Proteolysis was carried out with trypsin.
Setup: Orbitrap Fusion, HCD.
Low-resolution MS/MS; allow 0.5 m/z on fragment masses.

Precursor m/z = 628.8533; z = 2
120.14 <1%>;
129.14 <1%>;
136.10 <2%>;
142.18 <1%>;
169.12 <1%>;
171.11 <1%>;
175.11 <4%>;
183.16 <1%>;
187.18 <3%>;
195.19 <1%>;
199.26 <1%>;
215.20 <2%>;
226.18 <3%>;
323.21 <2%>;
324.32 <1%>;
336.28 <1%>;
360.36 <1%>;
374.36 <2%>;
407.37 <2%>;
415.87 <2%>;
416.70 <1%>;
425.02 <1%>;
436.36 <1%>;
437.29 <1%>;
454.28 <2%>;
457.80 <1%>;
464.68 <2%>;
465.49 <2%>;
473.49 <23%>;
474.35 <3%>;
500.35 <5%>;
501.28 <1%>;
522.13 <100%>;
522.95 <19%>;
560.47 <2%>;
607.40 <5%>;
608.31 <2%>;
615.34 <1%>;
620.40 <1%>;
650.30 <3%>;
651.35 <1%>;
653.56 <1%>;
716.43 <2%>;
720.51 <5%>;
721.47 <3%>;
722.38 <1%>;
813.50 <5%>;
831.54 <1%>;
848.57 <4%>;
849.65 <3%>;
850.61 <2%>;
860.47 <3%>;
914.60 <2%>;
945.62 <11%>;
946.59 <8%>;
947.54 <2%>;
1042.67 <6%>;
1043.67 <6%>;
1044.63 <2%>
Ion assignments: y(1) +R (175.11) | y(5) (607.40) | y(7) +QI (848.57) | y(8) +P (945.62) | y(8) 2+ (473.49) | y(9) +P (1042.67) | y(9) 2+ (522.13) | b(2) +LT (215.20) | y(7)-H2O 2+ (415.87) | a(2) (187.18) | y(5) M+1 (608.31)
Top candidate: LTPPQISTLMR (prob. 90%)
Chemical formula: C55H97N15O16S | Calculated monoisotopic mass: 1255.6958 Da | Error: -3.0 ppm | Explained intensity: 58% | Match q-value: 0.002 | Observed mass: 1255.692 Da | Order not shown by the fragments: L1-T2, Q5-I6, S7-M10